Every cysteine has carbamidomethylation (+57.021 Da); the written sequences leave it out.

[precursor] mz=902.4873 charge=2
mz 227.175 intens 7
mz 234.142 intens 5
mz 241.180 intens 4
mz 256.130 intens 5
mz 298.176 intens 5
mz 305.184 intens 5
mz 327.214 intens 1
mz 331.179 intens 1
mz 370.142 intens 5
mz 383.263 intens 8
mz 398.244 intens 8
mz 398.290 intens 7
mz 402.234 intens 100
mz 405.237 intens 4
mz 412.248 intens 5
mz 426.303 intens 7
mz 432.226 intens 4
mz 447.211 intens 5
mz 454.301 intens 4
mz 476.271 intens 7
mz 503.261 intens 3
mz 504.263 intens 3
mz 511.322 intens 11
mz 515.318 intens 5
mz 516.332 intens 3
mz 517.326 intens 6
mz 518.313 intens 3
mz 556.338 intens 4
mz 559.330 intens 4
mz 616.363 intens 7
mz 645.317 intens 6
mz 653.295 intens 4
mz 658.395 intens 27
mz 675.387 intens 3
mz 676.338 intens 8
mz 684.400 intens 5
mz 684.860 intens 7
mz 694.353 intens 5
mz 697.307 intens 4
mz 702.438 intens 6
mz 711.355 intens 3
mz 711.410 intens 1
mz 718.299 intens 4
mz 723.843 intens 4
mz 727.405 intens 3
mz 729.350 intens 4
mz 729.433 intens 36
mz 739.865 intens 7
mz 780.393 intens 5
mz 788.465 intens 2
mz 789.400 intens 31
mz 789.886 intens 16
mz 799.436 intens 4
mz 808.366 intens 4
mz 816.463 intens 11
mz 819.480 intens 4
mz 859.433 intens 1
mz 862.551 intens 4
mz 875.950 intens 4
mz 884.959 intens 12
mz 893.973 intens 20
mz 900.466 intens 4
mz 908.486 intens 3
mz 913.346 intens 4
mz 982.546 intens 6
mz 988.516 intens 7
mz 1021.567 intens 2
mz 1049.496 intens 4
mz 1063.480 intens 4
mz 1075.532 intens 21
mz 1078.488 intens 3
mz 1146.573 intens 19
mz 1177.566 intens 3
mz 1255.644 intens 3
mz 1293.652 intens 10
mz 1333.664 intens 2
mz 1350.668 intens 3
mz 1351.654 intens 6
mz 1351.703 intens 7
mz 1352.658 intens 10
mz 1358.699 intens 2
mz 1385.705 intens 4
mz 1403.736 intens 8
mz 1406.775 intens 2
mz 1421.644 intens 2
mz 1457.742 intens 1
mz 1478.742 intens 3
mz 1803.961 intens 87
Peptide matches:
1. LIVGAGFASGNSNTLPASK (confidence 99%)
Elemental formula: C79H130N22O26; Calculated mass: 1802.9527 Da; Share of listed intensity explained: 63%; Protein match: Surface antigen (D15) (Fjoh_1900, A5FIP1); Protein positions: 600-618; Protein's organism: Flavobacterium johnsoniae; Neutral mass: 1802.960 Da; Order not fixed by the main ion series: G10-N13, S18-K19
Identified fragments:
234.142,y2+ +SK
305.184,y3+ +A
402.234,y4+ +P
515.318,y5+ +L
616.363,y6+ +T
988.516,y10+
1075.532,y11+ +S
1146.573,y12+ +A
1293.652,y13+ +F
1350.668,y14+ +G
711.355,y15++ +A
1478.742,y16+ +G
739.865,y16++
789.400,y17++ +V
227.175,b2+ +LI
383.263,b4+ +VG
454.301,b5+ +A
511.322,b6+ +G
658.395,b7+ +F
729.433,b8+ +A
816.463,b9+ +S
799.436,y8-H2O+
1333.664,y14-NH3+
780.393,y17-H2O++
711.410,b8-H2O+
1385.705,b15-NH3+
788.465,a9+
893.973,precursor-NH3++
1803.961,precursor+
256.130,internal PAS

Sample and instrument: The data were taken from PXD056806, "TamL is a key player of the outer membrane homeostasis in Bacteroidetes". The sample analysed here came from Flavobacterium johnsoniae. Conditions of this sample: medium: CYE medium. Protease for the digest: trypsin. Note that the instrument was timsTOF Pro.